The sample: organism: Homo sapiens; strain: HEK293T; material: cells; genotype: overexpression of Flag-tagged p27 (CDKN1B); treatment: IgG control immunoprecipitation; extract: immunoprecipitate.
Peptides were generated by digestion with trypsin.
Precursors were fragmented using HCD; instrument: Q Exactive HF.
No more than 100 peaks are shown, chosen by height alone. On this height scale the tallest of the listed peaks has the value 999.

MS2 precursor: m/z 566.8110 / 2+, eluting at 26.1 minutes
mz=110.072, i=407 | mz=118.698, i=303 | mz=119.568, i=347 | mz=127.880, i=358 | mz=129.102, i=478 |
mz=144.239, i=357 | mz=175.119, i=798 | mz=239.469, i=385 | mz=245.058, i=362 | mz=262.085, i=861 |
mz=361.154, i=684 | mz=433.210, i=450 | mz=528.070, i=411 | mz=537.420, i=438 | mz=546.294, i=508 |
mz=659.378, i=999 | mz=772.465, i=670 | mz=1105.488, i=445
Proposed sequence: M[Oxidation]NVLIIGSGGR, 99%
PTMs: oxidation on M1
Chemical formula: C47H85N15O15S
Explained intensity: 58%
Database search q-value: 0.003
Measured neutral mass: 1131.607 Da
Order not shown by the fragments: M1-N2, G7-G10
What each peak is: 175.119 = y1, 245.058 = b2-NH3, 262.085 = b2, 361.154 = b3, 433.210 = y5, 546.294 = y6, 659.378 = y7, 772.465 = y8